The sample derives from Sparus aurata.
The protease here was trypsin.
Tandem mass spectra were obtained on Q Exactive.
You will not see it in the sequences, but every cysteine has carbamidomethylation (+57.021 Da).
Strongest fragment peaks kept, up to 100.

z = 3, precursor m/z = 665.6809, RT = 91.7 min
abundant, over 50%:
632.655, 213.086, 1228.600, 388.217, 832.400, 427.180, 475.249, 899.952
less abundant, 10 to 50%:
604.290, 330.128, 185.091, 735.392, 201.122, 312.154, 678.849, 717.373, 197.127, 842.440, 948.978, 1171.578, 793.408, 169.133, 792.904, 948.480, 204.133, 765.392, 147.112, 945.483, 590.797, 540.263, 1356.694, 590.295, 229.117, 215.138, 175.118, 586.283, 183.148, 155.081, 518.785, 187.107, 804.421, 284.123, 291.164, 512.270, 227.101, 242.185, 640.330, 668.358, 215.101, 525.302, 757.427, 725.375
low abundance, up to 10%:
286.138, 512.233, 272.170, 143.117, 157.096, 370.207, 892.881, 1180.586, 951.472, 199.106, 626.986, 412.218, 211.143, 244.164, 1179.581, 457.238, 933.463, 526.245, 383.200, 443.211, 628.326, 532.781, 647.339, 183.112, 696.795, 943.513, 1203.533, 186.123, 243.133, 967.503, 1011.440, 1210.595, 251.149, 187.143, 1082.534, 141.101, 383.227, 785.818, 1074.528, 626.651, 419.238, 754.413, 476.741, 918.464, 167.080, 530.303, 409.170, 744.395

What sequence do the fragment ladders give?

The precursor is at m/z 665.6809, its charge is 3+, and its neutral mass is 1994.021 Da.

For the y series, read from the C-terminus and start from water plus a proton (19.018):
y1 147.112: +128.094 = K
y2 204.133: +57.021 = G
y3 291.164: +87.031 = S
y4 388.217: +97.053 = P
y5 475.249: +87.032 = S
y6 604.290: +129.041 = E
y7 717.373: +113.083 = L/I
y8 832.400: +115.027 = D
y9 945.483: +113.083 = L/I
y10 1074.528: +129.045 = E
y11 1171.578: +97.050 = P
y12 1228.600: +57.022 = G
y13 1356.694: +128.094 = K
Remaining mass between the last y ion and MH+: 638.33 = an unassigned stretch

b ions in order from the N-terminus, measured from a proton (1.007):
b2 197.127: +196.120 = possibly P + V (order not shown)
b3 312.154: +115.027 = D
b5 526.245: +214.091 = possibly D + V (order not shown)

The complement of y 1356.694 lies 113.10 from b 526.245: L/I

Reading, N- to C-terminus: [gap 196.120]D[gap 214.091]LKGPELDLESPSGK (unresolved stretches are given as masses). Leu and Ile weigh the same, so both are written L.

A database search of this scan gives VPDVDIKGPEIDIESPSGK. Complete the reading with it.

196.120 Da is VP, whose residues add up to 196.121.
214.091 Da is VD, whose residues add up to 214.095.
The peptide's calculated mass is 1994.021 Da.

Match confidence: 0.99
Fragment assignments:
147.112 y1
155.081 GP internal
157.096 SP-28 internal
167.080 SP-18 internal
169.133 a2
185.091 SP internal
186.123 y2-18
187.107 y2-17
197.127 b2
199.106 PE-28 internal
201.122 DI-28 internal
204.133 y2
213.086 PD internal
215.101 DV internal
215.138 EI-28 internal
227.101 PE internal
229.117 DI internal
242.185 IK internal
243.133 EI internal
284.123 GPE internal
291.164 y3
312.154 b3
330.128 DVD internal
370.207 y4-18
388.217 y4
412.218 KGPE internal
427.180 PDVD internal
443.211 DVDI internal
457.238 y5-18
475.249 y5
526.245 b5
540.263 PDVDI internal
586.283 y6-18
604.290 y6
632.655 y18^3+
668.358 PDVDIK internal
678.849 y13^2+
717.373 y7
735.392 y14^2+
792.904 y15^2+
793.408 y15^2+ 13C
832.400 y8
842.440 y16^2+
899.952 y17^2+
945.483 y9
948.480 y18^2+
948.978 y18^2+ 13C
1074.528 y10
1171.578 y11
1210.595 y12-18
1228.600 y12
1356.694 y13